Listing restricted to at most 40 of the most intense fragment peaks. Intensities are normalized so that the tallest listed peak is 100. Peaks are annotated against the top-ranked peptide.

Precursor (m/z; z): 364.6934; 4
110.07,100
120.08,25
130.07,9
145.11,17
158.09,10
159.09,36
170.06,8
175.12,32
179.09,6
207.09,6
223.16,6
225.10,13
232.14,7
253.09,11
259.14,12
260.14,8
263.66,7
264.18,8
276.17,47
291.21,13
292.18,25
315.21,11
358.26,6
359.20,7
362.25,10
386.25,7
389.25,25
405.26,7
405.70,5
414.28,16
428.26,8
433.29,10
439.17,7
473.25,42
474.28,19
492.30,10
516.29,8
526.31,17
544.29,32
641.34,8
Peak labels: y1 (175.12) | y2 (276.17) | y3 (389.25) | y4 (526.31) | y4++ (263.66) | y5 (641.34) | b1 (292.18) | b2 (405.26) | b3 (492.30) | y1-NH3 (158.09) | y2-NH3 (259.14) | y6-NH3++ (405.70) | b3-H2O (474.28) | a1 (264.18) | SH-H2O internal (207.09) | SH internal (225.10) | DH internal (253.09) | HWD internal (439.17) | imm H (110.07) | imm F (120.08) | imm W (159.09) | tag ion (145.11)
ID: (+144.10)-FLSHWDHITR, 90%
Calculated monoisotopic mass: 1454.7541 Da; Backbone bonds with an ion: 8 of 9; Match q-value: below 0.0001; Order not shown by the fragments: H4-W5

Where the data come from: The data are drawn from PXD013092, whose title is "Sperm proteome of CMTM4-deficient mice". Biological source: Mus musculus. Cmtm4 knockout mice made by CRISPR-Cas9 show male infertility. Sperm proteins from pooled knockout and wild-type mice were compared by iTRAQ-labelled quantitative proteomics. Sample conditions: material: sperm; itraq mix: Cmtm4 knockout and wild type. enzyme=trypsin. Recorded on Q Exactive.